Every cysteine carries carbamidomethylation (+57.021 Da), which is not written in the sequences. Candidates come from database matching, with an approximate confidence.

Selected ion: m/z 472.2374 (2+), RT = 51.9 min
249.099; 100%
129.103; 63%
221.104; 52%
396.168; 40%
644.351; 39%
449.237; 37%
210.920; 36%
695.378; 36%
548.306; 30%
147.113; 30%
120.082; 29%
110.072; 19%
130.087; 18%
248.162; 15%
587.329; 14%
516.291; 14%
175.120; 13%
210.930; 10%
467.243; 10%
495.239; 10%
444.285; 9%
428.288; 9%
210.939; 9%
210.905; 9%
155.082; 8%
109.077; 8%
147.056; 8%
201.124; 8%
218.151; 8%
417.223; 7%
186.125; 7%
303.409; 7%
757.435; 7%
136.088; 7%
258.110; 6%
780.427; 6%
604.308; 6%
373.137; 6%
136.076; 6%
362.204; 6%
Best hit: (pyro)-QHFVSNTK (almost certain, 99%)
Mods: cyclisation to pyroglutamate on the N-terminus | Chemical formula: C42H62N12O13 | Cleavages seen: 6 of 7 | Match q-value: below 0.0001 | Source protein: Carnitine palmitoyltransferase 2 (CPT2, Q9VZW7) | Stretches of unproven order: Q1-H2
Explained peaks:
147.113,y1 +K
248.162,y2 +T
362.204,y3 +N
449.237,y4 +S
548.306,y5 +V
695.378,y6 +F
249.099,b2 +(pyro)-QH
396.168,b3 +F
495.239,b4 +V
129.103,y1-H2O
130.087,y1-NH3
221.104,a2
467.243,a4
110.072,immonium H
120.082,immonium F

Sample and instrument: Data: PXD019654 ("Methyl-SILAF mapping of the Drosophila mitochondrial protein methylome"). The sample originates from Drosophila melanogaster. Digestion enzyme: trypsin. The data were collected using HCD fragmentation.